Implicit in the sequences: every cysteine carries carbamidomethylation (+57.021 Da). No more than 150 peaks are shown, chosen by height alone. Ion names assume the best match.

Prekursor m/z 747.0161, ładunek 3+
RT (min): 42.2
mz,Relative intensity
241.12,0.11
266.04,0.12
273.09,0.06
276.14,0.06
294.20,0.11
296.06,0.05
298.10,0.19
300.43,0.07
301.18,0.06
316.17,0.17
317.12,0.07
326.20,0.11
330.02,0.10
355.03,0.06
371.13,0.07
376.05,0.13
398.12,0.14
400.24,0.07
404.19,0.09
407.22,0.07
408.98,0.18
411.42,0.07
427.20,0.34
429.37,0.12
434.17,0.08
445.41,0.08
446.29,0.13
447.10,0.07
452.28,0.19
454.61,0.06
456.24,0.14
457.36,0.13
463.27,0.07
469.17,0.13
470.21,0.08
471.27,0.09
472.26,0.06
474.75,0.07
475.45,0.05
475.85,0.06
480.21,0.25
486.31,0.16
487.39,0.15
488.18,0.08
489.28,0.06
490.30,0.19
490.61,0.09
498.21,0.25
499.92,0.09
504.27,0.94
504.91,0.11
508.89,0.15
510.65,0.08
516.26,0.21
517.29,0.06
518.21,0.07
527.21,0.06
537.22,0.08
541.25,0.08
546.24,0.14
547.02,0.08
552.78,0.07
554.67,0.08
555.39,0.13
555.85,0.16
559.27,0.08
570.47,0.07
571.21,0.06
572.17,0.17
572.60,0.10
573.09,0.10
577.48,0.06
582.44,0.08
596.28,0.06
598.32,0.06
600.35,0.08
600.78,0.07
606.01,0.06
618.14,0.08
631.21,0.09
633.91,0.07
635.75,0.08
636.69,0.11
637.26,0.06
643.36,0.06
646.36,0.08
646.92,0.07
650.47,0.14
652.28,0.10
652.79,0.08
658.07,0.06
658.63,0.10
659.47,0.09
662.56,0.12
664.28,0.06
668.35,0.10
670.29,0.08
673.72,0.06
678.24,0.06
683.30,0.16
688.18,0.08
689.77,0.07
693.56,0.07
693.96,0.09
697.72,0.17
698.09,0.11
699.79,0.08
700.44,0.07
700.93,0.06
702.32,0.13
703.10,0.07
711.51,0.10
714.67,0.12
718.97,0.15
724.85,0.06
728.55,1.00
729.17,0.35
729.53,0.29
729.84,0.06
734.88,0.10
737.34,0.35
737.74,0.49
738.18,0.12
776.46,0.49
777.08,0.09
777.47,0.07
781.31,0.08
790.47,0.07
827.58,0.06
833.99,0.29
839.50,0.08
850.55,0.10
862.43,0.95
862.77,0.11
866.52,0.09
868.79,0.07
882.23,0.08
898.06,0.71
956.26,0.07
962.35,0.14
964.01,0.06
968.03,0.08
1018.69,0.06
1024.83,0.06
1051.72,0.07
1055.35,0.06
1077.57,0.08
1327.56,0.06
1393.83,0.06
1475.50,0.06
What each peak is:
y2	276.14
y3	404.19
y13++	683.30
y13+++	456.24
y14++	718.97
y15++	776.46
y16++	833.99
y17++	862.77
y18++	898.06
y19++	962.35
b3	316.17
b5	516.26
b7	688.18
b11++	537.22
y10-H2O	1077.57
b3-H2O	298.10
b4-H2O	427.20
b5-H2O	498.21
b7-H2O	670.29
Match: EGEEAGDDAAQAAGPKPQLQEK (prob. 90%)
Modifications: none
Molecular formula: C92H147N27O38
Calculated monoisotopic mass: 2238.0400 Da
Precursor mass error: -6.1 ppm
Cleavages seen: 10 of 21
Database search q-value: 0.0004
Species: Prymnesium parvum
Neutral mass: 2238.026 Da
Residues the ladder does not order: E1-E3, A10-Q11, A12-L19, E21-K22

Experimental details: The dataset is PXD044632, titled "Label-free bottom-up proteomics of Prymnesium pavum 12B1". The sample derives from Prymnesium parvum. The sample: strain: 12B1; material: lyophilized cell pellet; extract: tryptic peptides (urea/SDS lysate). The proteins had been digested by trypsin. Mass spectrometer Orbitrap Fusion, fragmentation CID. Fragment m/z values are accurate only to about 0.5.